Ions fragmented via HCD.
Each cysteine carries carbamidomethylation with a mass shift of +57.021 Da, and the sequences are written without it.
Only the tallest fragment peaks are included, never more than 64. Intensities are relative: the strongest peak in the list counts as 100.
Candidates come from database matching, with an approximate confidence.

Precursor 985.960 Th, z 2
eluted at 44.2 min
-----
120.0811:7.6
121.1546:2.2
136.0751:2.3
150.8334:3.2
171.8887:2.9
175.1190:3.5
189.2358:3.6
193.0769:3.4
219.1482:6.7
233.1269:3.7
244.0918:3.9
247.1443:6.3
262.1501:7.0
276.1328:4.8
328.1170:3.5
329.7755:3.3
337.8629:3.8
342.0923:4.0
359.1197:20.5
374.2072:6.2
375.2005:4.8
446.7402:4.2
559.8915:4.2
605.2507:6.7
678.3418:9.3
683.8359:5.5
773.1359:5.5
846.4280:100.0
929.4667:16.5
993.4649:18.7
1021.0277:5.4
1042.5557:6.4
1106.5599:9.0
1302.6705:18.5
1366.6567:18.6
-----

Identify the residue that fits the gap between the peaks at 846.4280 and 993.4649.
A gap of 147.0369 fits methionine (M) with oxidation, residue mass 147.0354.

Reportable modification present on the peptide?
Affirmative: oxidation on M9.

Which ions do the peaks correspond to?
846.4280 (y8), 359.1197 (internal QDD), 993.4649 (y9), 1366.6567 (y12), 1302.6705 (y12-CH4SO), 929.4667 (y9-CH4SO), 678.3418 (y6), 1106.5599 (y10), 120.0811 (imm(F)), 262.1501 (y2), 605.2507 (b5), 219.1482 (a2), 1042.5557 (y10-CH4SO), 247.1443 (b2), 374.2072 (internal PYL), 683.8359 (y12^2+), 375.2005 (b3), 276.1328 (internal FQ), 244.0918 (internal QD), 175.1190 (y1), 136.0751 (imm(Y))

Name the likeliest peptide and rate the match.
VFQDDPYLM[+15.9949]PASSLESR, probability 0.99

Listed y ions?
y1, y2, y6, y8, y9, y10 and y12.

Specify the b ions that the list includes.
b2, b3 and b5.